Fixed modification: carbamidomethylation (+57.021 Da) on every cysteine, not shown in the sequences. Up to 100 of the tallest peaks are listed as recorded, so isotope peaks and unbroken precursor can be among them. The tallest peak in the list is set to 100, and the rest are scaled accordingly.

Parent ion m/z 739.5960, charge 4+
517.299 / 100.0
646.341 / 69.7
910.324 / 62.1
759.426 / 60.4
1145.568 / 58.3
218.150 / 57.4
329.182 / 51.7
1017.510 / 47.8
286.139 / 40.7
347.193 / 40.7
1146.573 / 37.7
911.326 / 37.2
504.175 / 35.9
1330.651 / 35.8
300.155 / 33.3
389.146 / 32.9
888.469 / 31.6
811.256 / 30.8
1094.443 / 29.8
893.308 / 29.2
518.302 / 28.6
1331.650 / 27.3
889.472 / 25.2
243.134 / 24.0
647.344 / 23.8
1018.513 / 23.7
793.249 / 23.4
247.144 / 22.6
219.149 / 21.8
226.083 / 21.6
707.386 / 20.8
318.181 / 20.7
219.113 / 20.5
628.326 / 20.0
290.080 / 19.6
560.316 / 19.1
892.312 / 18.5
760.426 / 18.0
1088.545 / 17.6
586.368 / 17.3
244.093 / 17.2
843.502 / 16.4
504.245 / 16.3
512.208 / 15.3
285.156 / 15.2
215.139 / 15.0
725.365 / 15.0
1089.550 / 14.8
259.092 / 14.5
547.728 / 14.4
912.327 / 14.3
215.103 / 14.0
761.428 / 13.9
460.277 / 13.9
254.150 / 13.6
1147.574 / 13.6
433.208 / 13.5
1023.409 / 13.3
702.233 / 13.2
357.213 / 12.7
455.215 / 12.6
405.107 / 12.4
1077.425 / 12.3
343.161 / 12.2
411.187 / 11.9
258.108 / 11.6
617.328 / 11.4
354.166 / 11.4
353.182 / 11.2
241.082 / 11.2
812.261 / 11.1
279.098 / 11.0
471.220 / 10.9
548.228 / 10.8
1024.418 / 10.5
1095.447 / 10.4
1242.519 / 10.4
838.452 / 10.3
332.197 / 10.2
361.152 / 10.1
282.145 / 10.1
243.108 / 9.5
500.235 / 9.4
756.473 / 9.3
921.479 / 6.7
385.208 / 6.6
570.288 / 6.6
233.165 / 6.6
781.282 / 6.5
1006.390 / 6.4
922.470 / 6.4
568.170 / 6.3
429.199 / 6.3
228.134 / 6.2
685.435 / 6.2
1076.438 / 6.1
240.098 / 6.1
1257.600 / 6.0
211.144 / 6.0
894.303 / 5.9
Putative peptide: ENYDCEVIAFVADVGQGAEELEGIEAK, high, 99%
Modified residues: only the fixed ones | Formula: C127H195N31O48S | Calculated mass: 2954.3491 Da | Precursor error: +1.9 ppm | Matched intensity: 80% | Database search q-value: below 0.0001 | Species: Aliivibrio salmonicida | Stretches of unproven order: E1-N2, Y3-E6, F10-V14, G15-Q16, A26-K27
What each peak is: 218.15 [y(2)]; 347.19 [y(3)]; 460.28 [y(4)]; 517.30 [y(5)]; 646.34 [y(6)]; 759.43 [y(7)]; 888.47 [y(8)]; 1017.51 [y(9)]; 1088.55 [y(10)]; 1145.57 [y(11)]; 1330.65 [y(13)]; 244.09 [b(2)]; 811.26 [b(6)]; 910.32 [b(7)]; 1023.41 [b(8)]; 1094.44 [b(9)]; 329.18 [y(3)-H2O]; 628.33 [y(6)-H2O]; 226.08 [b(2)-H2O]; 389.15 [b(3)-H2O]; 504.18 [b(4)-H2O]; 793.25 [b(6)-H2O]; 892.31 [b(7)-H2O]; 1006.39 [b(8)-NH3]; 1076.44 [b(9)-H2O]; 1077.43 [b(9)-NH3]; 215.10 [int. DV]; 215.14 [int. EL-CO]; 219.11 [int. AF]; 219.15 [int. FV-CO]; 240.10 [int. GAE-H2O]; 241.08 [int. EE-H2O]; 243.11 [int. GQG]; 243.13 [int. EL]; 247.14 [int. FV]; 258.11 [int. GAE]; 259.09 [int. EE]; 279.10 [int. YD]; 282.15 [int. LEG-H2O]; 285.16 [int. VGQ]; 286.14 [int. VAD]; 290.08 [int. CE]; 300.16 [int. LEG]; 318.18 [int. AFV]; 332.20 [int. IAF]; 343.16 [int. ADVG]; 385.21 [int. VADV]; 405.11 [int. DCE]; 429.20 [int. ELEG]; 433.21 [int. FVAD]; 568.17 [int. YDCE]; 518.30 [y(5) isotope]; 647.34 [y(6) isotope]; 760.43 [y(7) isotope]; 761.43 [y(7) 2nd isotope]; 812.26 [b(6) isotope]; 889.47 [y(8) isotope]; 911.33 [b(7) isotope]; 912.33 [b(7) 2nd isotope]; 1018.51 [y(9) isotope]; 1024.42 [b(8) isotope]; 1089.55 [y(10) isotope]; 1095.45 [b(9) isotope]; 1146.57 [y(11) isotope]; 1147.57 [y(11) 2nd isotope]; 1331.65 [y(13) isotope]

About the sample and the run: The sample was obtained from Aliivibrio salmonicida LFI1238. The study tests whether the fish pathogen Aliivibrio salmonicida LFI1238 can degrade and use chitin despite gene decay in its chitinolytic pathway. Proteomics was done on cultures grown on beta-chitin as the sole carbon source, split into supernatant, cell pellet and substrate-bound fractions, to detect the chitinase and lytic polysaccharide monooxygenases. Cultures in minimal medium with 1% beta-chitin harvested at mid-exponential phase; supernatant, pellet and chitin-bound fractions; BugBuster lysis, TCA precipitation, short SDS-gel cleanup, in-gel trypsin digestion, C18 ZipTip; label-free LC-MS/MS on Q Exactive. Proteins were proteolysed with trypsin. Recorded with HCD fragmentation (instrument: Q Exactive).